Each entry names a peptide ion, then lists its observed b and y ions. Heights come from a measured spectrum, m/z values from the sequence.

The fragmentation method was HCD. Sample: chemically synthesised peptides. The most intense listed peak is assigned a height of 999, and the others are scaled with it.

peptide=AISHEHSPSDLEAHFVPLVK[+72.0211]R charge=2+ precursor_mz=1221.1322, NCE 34
175.119: 346 y1
375.235: 140 y2
409.219: 273 b4
474.303: 120 y3
538.262: 789 b5
675.321: 374 b6
684.440: 839 y5
690.904: 68 y11^2+
762.353: 382 b7
783.509: 354 y6
930.577: 312 y7
1061.465: 181 b10
1067.636: 333 y8
1129.072: 112 y19^2+
1138.673: 395 y9
1267.716: 158 y10
1303.591: 110 b12
1380.800: 449 y11
1679.911: 999 y14
1766.944: 421 y15
1904.002: 225 y16

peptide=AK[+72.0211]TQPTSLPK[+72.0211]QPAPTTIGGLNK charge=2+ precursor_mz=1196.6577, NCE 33
261.156: 73 y2
272.160: 478 b2
373.208: 245 b3
374.240: 36 y3
431.261: 71 y4
488.283: 304 y5
501.267: 101 b4
598.320: 42 b5
601.367: 96 y6
702.414: 91 y7
747.420: 83 y14^2+
899.483: 89 b8
900.515: 661 y9
971.552: 64 y10
1068.605: 999 y11
1196.652: 932 b10
1196.663: 932 y12
1396.779: 72 y13
1493.832: 993 y14
1606.916: 79 y15
1693.948: 42 y16
1892.049: 121 y18

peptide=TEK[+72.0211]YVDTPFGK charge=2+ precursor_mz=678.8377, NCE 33
147.113: 66 y1
204.134: 226 y2
231.098: 222 b2
351.203: 105 y3
431.214: 519 b3
448.255: 999 y4
549.303: 460 y5
563.793: 93 y9^2+
577.274: 10 b9^2+
594.277: 49 b4
628.314: 13 y10^2+
664.330: 447 y6
693.345: 20 b5
763.398: 619 y7
808.372: 8 b6
926.462: 876 y8
1126.578: 417 y9
1255.620: 21 y10

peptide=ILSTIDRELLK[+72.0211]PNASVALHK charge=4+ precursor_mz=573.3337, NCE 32
147.113: 528 y1
227.175: 948 b2
284.172: 391 y2
314.207: 22 b3
417.247: 61 y11^3+
464.759: 28 b8^2+
468.293: 338 y4
468.767: 383 y9^2+
567.361: 42 y5
568.825: 48 y10^2+
588.332: 70 y15^3+
654.393: 211 y6
659.709: 89 y17^3+
725.430: 286 y7
726.427: 101 b12^2+
746.430: 36 y13^2+
839.473: 120 y8
928.510: 512 b8
936.526: 999 y9
938.536: 274 y16^2+
947.536: 57 b17^2+
1032.576: 76 y18^2+
1041.594: 109 b9
1136.642: 134 y10
1154.678: 16 b10
1249.726: 10 y11

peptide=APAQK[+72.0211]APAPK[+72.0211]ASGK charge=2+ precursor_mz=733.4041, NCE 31
147.113: 74 y1
169.097: 285 b2
204.134: 90 y2
240.134: 114 b3
291.166: 186 y3
362.203: 138 y4
368.193: 236 b4
368.703: 20 b7^2+
414.235: 24 y8^2+
449.753: 12 y9^2+
549.811: 6 y10^2+
552.806: 3 b10^2+
562.320: 24 y5
568.309: 326 b5
613.841: 66 y11^2+
631.841: 18 b12^2+
639.346: 217 b6
659.372: 580 y6
697.886: 144 y13^2+
730.409: 71 y7
736.399: 22 b7
807.436: 97 b8
827.462: 999 y8
898.499: 575 y9
904.489: 13 b9
1098.615: 263 y10
1104.605: 25 b10
1175.642: 25 b11
1226.674: 11 y11
1262.674: 5 b12
1297.711: 95 y12
1319.695: 10 b13
1394.764: 15 y13

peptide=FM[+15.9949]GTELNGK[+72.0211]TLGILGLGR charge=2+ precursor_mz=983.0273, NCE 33
175.119: 198 y1
232.140: 274 y2
295.111: 288 b2
345.224: 57 y3
352.133: 111 b3
402.246: 496 y4
453.180: 84 b4
515.330: 463 y5
628.414: 105 y6
685.436: 525 y7
798.520: 284 y8
899.567: 535 y9
1099.683: 139 y10
1156.705: 848 y11
1270.748: 999 y12
1383.832: 476 y13
1512.874: 149 y14
1613.922: 57 y15
1670.944: 372 y16

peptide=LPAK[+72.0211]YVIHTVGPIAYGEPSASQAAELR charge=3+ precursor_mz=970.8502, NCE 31
175.119: 264 y1
211.144: 129 b2
282.181: 73 b3
288.203: 168 y2
344.193: 10 y6^2+
417.246: 133 y3
423.227: 5 y8^2+
482.297: 110 b4
488.283: 120 y4
497.790: 18 b8^2+
515.270: 467 y10^2+
548.313: 83 b9^2+
559.320: 118 y5
597.848: 92 b10^2+
608.302: 8 y12^2+
626.358: 169 b11^2+
645.361: 39 b5
674.885: 184 b12^2+
687.378: 70 y6
689.833: 23 y13^2+
731.427: 48 b13^2+
744.429: 112 b6
766.945: 147 b14^2+
774.410: 246 y7
781.894: 27 y15^2+
845.448: 76 y8
857.513: 78 b7
932.480: 96 y9
941.509: 47 b17^2+
994.572: 54 b8
1027.519: 34 y20^2+
1029.532: 999 y10
1084.061: 5 y21^2+
1095.620: 28 b9
1158.575: 79 y11
1194.688: 120 b10
1215.596: 447 y12
1251.710: 181 b11
1315.185: 12 y24^2+
1348.762: 6 b12
1350.703: 11 y25^2+
1378.660: 291 y13
1449.697: 129 y14
1461.846: 14 b13
1532.884: 35 b14
1562.781: 6 y15
1716.855: 25 y17
1815.924: 2 y18
1882.011: 22 b17

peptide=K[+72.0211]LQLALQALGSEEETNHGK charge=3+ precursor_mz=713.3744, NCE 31
147.113: 627 y1
204.134: 176 y2
313.697: 40 b5^2+
314.207: 259 b2
343.167: 148 y6^2+
370.239: 161 b6^2+
434.269: 262 b7^2+
442.266: 235 b3
469.787: 99 b8^2+
515.725: 120 y9^2+
554.840: 57 b10^2+
556.284: 94 y5
598.356: 85 b11^2+
600.778: 78 y11^2+
626.387: 249 b5
636.297: 39 y12^2+
727.398: 40 b13^2+
739.471: 135 b6
756.868: 17 y14^2+
792.387: 188 y15^2+
814.369: 108 y7
842.444: 23 b15^2+
867.530: 88 b7
912.958: 187 y17^2+
938.567: 34 b8
943.412: 227 y8
969.500: 999 y18^2+
1030.444: 86 y9
1087.465: 384 y10
1200.549: 202 y11
1271.586: 13 y12
1512.729: 19 y14

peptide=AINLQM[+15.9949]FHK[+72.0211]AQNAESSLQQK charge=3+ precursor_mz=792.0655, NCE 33
147.113: 683 y1
185.128: 749 b2
275.171: 341 y2
299.171: 999 b3
403.230: 376 y3
412.255: 181 b4
516.314: 320 y4
603.346: 183 y5
690.378: 809 y6
770.889: 379 y13^2+
778.388: 235 b13^2+
819.421: 797 y7
844.424: 213 y14^2+
890.458: 507 y8
981.971: 158 y16^2+
986.483: 334 b17^2+
1004.501: 538 y9
1038.513: 181 y17^2+
1095.534: 577 y18^2+
1132.559: 238 y10
1171.593: 155 b9
1203.596: 610 y11
1403.713: 226 y12
1540.771: 167 y13